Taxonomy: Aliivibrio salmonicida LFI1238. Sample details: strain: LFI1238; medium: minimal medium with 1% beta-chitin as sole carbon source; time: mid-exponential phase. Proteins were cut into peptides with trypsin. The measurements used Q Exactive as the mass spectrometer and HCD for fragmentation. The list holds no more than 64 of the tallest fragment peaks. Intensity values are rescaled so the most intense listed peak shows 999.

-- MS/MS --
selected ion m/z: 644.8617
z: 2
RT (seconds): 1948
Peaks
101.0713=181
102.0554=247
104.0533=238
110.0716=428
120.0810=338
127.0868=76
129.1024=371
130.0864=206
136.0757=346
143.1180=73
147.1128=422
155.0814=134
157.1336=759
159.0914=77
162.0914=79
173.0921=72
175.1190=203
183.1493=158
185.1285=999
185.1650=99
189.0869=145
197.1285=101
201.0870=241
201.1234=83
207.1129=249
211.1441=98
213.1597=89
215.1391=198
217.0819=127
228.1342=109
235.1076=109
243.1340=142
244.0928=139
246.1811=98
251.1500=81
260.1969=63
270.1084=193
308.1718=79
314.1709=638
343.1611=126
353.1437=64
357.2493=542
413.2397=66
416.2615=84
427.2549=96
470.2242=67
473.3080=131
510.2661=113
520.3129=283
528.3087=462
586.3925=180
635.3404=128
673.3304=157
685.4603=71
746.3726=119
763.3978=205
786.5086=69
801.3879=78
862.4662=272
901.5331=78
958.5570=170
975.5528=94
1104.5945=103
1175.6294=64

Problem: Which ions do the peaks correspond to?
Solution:
147.11 → y1 +K
260.20 → y2 +I
357.25 → y3 +P
520.31 → y4 +Y
635.34 → y5 +D
763.40 → y6 +Q
862.47 → y7 +V
975.55 → y8 +L
1104.59 → y9 +E
1175.63 → y10 +A
185.13 → b2 +IA
314.17 → b3 +E
427.25 → b4 +L
129.10 → y1-H2O
130.09 → y1-NH3
746.37 → y6-NH3
157.13 → a2
173.09 → int(AE-CO)
183.15 → int(PI-CO)
185.17 → int(LV-CO)
201.09 → int(AE)
211.14 → int(PI)
213.16 → int(LV)
215.14 → int(EL-CO)
228.13 → int(VQ)
243.13 → int(EL)
244.09 → int(QD)
343.16 → int(VQD)
413.24 → int(AELV)
101.07 → imm Q
102.06 → imm E
136.08 → imm Y

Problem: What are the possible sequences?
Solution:
1. IAELVQDYPIK [99%]
Apparently also in the isolation window: FSPGDTVIVQVK, 2+, precursor 645.36. Ions: b2 235.11, y2 246.18, y4 473.31, y5 586.39, y6 685.46, y7 786.51, y8 901.53, y9 958.56